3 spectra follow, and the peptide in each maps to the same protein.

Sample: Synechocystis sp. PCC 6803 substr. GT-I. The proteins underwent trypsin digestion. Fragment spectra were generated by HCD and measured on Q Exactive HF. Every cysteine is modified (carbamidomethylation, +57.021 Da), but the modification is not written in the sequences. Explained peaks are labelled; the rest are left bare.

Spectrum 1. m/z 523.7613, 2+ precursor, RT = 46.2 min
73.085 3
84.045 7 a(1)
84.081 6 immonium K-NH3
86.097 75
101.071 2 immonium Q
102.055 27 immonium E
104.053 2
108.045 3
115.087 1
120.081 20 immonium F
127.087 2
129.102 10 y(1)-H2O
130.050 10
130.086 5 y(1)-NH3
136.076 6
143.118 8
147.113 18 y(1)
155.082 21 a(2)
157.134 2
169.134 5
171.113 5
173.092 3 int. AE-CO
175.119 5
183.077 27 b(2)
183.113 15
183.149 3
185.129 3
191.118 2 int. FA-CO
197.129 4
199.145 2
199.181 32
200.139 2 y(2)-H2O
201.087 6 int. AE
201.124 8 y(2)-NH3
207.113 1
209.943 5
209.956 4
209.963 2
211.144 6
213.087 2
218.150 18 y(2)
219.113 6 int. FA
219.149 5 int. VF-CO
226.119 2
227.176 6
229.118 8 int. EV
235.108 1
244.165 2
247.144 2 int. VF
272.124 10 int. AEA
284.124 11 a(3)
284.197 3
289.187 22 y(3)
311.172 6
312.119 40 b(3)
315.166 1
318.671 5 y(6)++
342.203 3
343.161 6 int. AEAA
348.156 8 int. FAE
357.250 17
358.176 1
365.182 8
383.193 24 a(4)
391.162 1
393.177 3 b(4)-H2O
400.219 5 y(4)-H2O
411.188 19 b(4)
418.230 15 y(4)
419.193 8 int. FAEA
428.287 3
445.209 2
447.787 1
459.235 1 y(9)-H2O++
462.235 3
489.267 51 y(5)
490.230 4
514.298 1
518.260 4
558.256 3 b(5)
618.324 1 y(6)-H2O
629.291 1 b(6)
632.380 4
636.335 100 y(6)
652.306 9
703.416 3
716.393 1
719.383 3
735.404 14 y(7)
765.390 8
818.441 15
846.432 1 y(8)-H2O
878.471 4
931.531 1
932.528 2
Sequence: [-17.0265]-QAEVFAEAAK 0.99

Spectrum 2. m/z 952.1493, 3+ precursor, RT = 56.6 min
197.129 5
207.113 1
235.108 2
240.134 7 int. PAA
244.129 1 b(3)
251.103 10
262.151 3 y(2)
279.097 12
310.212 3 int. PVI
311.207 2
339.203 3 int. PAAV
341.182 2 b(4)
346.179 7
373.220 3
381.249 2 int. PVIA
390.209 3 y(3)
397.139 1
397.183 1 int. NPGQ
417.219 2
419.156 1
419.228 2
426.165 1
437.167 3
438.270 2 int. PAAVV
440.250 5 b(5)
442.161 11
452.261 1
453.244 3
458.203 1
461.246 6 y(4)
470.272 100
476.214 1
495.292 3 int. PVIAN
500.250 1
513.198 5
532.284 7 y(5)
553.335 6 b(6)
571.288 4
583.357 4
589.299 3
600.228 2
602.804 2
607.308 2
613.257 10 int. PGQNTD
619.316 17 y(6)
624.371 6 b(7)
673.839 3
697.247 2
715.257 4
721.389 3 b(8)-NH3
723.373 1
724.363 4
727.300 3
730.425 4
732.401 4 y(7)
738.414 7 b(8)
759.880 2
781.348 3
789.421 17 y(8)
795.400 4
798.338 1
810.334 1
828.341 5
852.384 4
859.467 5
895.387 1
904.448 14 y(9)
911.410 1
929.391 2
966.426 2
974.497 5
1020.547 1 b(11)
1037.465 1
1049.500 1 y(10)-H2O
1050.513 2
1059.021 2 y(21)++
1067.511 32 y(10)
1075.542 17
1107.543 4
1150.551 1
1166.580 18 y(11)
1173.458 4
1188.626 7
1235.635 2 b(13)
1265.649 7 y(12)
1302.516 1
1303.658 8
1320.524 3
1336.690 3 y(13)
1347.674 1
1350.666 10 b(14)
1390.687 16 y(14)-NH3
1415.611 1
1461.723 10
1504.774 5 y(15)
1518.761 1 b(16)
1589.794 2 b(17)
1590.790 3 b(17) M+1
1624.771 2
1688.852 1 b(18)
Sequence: SGVPVIANPGQNTDPAAVVYDGISAAQSR 0.99
Probably co-isolated: DYYASDITDEFIPPTR (2+, m/z 951.94): 279.097 -> b(2), 373.220 -> y(3), 442.161 -> b(3), 470.272 -> y(4), 513.198 -> b(4), 583.357 -> y(5), 600.228 -> b(5), 715.257 -> b(6), 730.425 -> y(6), 828.341 -> b(7), 859.467 -> y(7), 929.391 -> b(8), 974.497 -> y(8), 1075.542 -> y(9), 1173.458 -> b(10), 1188.626 -> y(10), 1303.658 -> y(11), 1320.524 -> b(11), 1461.723 -> y(13)

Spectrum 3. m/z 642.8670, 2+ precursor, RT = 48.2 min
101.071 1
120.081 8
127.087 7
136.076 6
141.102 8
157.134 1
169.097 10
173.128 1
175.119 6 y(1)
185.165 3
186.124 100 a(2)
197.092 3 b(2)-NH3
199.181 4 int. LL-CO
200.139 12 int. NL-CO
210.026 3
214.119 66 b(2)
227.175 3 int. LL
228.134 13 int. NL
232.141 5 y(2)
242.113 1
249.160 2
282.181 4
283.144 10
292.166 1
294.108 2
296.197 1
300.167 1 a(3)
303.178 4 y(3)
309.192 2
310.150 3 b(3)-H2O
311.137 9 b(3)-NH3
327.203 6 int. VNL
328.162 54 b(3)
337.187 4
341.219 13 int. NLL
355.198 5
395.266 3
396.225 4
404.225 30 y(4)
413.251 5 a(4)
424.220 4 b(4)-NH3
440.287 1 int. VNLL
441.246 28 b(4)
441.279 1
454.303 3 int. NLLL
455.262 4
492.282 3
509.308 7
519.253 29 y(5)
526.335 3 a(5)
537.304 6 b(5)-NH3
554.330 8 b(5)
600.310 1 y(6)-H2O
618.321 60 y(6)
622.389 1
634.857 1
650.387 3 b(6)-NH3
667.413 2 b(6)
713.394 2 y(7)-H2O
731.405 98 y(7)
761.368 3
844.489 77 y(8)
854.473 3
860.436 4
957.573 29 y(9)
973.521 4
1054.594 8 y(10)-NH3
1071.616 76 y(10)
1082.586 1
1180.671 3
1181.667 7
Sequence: NVNLLLVDTAGR 0.99

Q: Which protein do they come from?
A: Signal recognition particle receptor FtsY (ftsY, P73930).

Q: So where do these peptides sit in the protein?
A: SGVPVIANPGQNTDPAAVVYDGISAAQSR (355-383), NVNLLLVDTAGR (384-395), QAEVFAEAAK (439-448).

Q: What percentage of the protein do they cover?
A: The coverage comes to 51 of 504 residues, or 10%.